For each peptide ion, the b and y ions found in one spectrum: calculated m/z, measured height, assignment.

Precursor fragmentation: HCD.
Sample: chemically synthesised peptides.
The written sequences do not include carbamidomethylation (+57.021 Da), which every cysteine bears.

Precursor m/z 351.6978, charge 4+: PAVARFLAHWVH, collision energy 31
156.077(999) = y1+
255.145(200) = y2+
289.645(190) = y4++
441.224(130) = y3+
169.097(90) = b2+
436.244(90) = y11+++
412.565(70) = y10+++
568.809(70) = y9++
321.690(60) = b6++
248.156(50) = b5++
378.232(50) = b7++
578.283(40) = y4+
325.164(30) = y5++
826.493(30) = b8+
268.166(20) = b3+
413.750(20) = b8++
618.343(20) = y10++
642.372(20) = b6+
649.320(20) = y5+
755.456(20) = b7+
379.542(10) = y9+++

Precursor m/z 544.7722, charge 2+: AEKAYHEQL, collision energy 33
888.457(999) = y7+
760.362(962) = y6+
201.087(621) = b2+
526.262(621) = y4+
479.225(573) = b8++
700.341(548) = b6+
829.384(548) = b7+
444.732(500) = y7++
689.325(439) = y5+
415.196(414) = b7++
400.219(292) = b4+
350.674(244) = b6++
260.160(231) = y2+
132.102(171) = y1+
563.282(171) = b5+
329.182(110) = b3+
957.442(97) = b8+
1017.500(85) = y8+

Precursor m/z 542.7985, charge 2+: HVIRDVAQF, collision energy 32
848.462(999) = y7+
791.452(739) = b7+
460.259(599) = b8++
237.135(569) = b2+
947.531(539) = y8+
396.230(380) = b7++
166.086(260) = y1+
311.177(250) = b5++
919.511(250) = b8+
360.711(190) = b6++
720.415(180) = b6+
621.347(160) = b5+
735.378(110) = y6+
294.145(70) = y2+
506.320(40) = b4+
350.219(30) = b3+

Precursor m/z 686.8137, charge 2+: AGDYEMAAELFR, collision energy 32
837.429(999) = y7+
706.388(769) = y6+
966.471(689) = y8+
635.351(440) = y5+
244.093(410) = b3+
564.314(170) = y4+
1129.535(170) = y9+
435.271(150) = y3+
175.119(110) = y1+
322.187(90) = y2+
536.199(80) = b5+
129.066(70) = b2+
407.156(50) = b4+
1244.562(40) = y10+
667.239(30) = b6+
738.276(20) = b7+
1301.583(20) = y11+

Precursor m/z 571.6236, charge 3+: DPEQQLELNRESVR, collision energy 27
686.371(999) = y11++
750.892(809) = y12++
622.341(769) = y10++
558.312(549) = y9++
501.770(280) = y8++
437.249(220) = y7++
213.087(210) = b2+
342.130(180) = b3+
470.188(90) = b4+
380.707(60) = y6++
598.247(50) = b5+
175.119(40) = y1+
711.331(40) = b6+
799.418(40) = y13++
323.685(20) = y5++
840.373(10) = b7+

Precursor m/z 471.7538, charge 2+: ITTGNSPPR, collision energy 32
728.369(999) = y7+
829.416(450) = y8+
627.321(430) = y6+
369.224(260) = y3+
456.257(200) = y4+
215.139(180) = b2+
570.299(160) = y5+
272.172(40) = y2+
175.119(30) = y1+
364.688(20) = y7++
415.212(10) = y8++

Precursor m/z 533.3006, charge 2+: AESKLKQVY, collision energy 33
201.087(999) = b2+
182.081(919) = y1+
865.514(699) = y7+
433.261(639) = y7++
281.150(589) = y2+
785.452(519) = b7+
442.764(400) = b8++
650.387(370) = y5+
537.303(330) = y4+
657.393(320) = b6+
393.229(310) = b7++
529.298(310) = b5+
884.520(230) = b8+
778.482(170) = y6+
416.214(130) = b4+
497.782(120) = y8++
288.119(100) = b3+
389.745(90) = y6++
409.208(90) = y3+
994.557(50) = y8+

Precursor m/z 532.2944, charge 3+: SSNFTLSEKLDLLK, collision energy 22
710.906(999) = y12++
653.884(320) = y11++
580.350(230) = y10++
754.422(210) = y13++
175.071(190) = b2+
473.284(40) = y8++
529.826(40) = y9++
147.113(20) = y1+
289.114(20) = b3+
373.281(20) = y3+
436.183(20) = b4+
945.562(20) = y8+

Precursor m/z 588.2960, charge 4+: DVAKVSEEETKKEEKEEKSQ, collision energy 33
215.103(999) = b2+
712.694(599) = y18+++
147.076(476) = y1+
234.108(353) = y2+
919.437(292) = y15++
455.240(277) = y11+++
646.316(277) = y16+++
689.015(246) = y17+++
968.971(230) = y16++
613.294(200) = y15+++
362.203(184) = y3+
439.217(184) = y7++
682.357(184) = y11++
491.246(169) = y4+
567.786(169) = y9++
620.289(169) = y5+
374.695(154) = y6++
286.140(138) = b3+
541.269(138) = y13+++
577.632(138) = b15+++
513.303(108) = b5+
746.878(108) = y12++
631.833(92) = y10++
811.399(92) = y13++
498.254(77) = y12+++
729.378(77) = b7+
414.235(61) = b4+
737.375(61) = b13++
620.646(46) = b16+++
706.358(46) = b18+++
735.369(46) = b19+++
748.384(46) = y6+
858.420(46) = b8+
875.921(46) = y14++
421.558(31) = y10+++
503.738(31) = y8++
600.335(31) = b6+
801.896(31) = b14++
877.426(31) = y7+

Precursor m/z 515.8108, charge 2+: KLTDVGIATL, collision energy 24
233.150(999) = y2+
798.472(739) = b8+
132.102(470) = y1+
727.435(470) = b7+
450.263(430) = b9++
899.520(360) = b9+
399.740(270) = b8++
304.187(230) = y3+
557.329(170) = b5+
614.351(90) = b6+
364.221(80) = b7++
474.292(80) = y5+
458.261(70) = b4+
242.186(40) = b2+
343.234(30) = b3+
573.361(20) = y6+

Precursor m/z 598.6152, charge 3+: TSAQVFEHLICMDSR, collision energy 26
803.379(999) = y13++
703.831(689) = y11++
654.297(500) = y10++
767.861(360) = y12++
668.249(350) = y5+
846.895(330) = y14++
189.087(290) = b2+
262.151(280) = y2+
781.333(190) = y6+
516.242(180) = y8++
580.763(110) = y9++
388.183(100) = b4+
894.417(100) = y7+
175.119(40) = y1+
450.714(40) = b8++
260.124(30) = b3+
487.251(30) = b5+

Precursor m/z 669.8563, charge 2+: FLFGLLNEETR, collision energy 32
1078.553(999) = y9+
931.484(789) = y8+
761.379(649) = y6+
261.160(579) = b2+
648.295(490) = y5+
874.463(180) = y7+
276.167(160) = y2+
534.252(100) = y4+
405.209(90) = y3+
539.780(90) = y9++
465.250(80) = b4+
175.119(60) = y1+
1191.637(50) = y10+
408.228(30) = b3+
578.334(30) = b5+
437.735(20) = y7++
466.246(20) = y8++
381.193(10) = y6++

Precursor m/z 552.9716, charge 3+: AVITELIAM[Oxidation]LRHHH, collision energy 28
687.359(999) = y11++
743.901(789) = y12++
636.835(400) = y10++
171.113(350) = b2+
572.314(220) = y9++
156.077(150) = y1+
515.772(110) = y8++
284.197(80) = b3+
459.230(80) = y7++
385.245(40) = b4+
430.195(30) = y3+